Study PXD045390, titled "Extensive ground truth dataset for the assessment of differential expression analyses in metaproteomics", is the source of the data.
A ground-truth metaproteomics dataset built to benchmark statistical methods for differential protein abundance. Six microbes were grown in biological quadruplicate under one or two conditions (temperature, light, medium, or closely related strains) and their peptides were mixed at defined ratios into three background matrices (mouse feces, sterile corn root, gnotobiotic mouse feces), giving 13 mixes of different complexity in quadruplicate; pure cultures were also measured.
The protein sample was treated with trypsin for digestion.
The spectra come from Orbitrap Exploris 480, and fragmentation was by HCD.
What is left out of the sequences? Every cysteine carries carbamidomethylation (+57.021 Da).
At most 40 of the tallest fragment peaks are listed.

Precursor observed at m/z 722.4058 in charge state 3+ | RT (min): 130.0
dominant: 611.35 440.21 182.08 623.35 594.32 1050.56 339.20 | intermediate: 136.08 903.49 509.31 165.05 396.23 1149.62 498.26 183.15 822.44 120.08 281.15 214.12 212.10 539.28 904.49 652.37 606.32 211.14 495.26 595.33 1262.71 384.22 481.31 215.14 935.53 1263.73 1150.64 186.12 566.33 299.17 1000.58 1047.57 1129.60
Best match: LAAQNIPNIDVLPIQGINVY - very strong, 99%
Mods: none
Theoretical neutral mass: 2164.1892 Da
Mass error: +2.9 ppm
Intensity explained: 78%
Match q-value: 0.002
Measured neutral mass: 2164.196 Da
Stretches of unproven order: L1-Q4, P7-N8, P13-N18
Ions assigned: imm(Y) at 136.08, y(1) at 182.08, internal IP-28 at 183.15, internal NV-28 at 186.12, internal IP at 211.14, internal PN at 212.10, internal NV at 214.12, y(2) at 281.15, internal IQG at 299.17, internal PIQ at 339.20, b(4) at 384.22, internal PNID at 440.21, b(5) at 498.26, internal PIQGI at 509.31, internal PNIDV at 539.28, b(6)-17 at 594.32, b(6) at 611.35, internal PIQGIN at 623.35, internal PNIDVL at 652.37, b(8) at 822.44, y(8) at 903.49, b(9) at 935.53, b(10) at 1050.56, b(11) at 1149.62, b(12) at 1262.71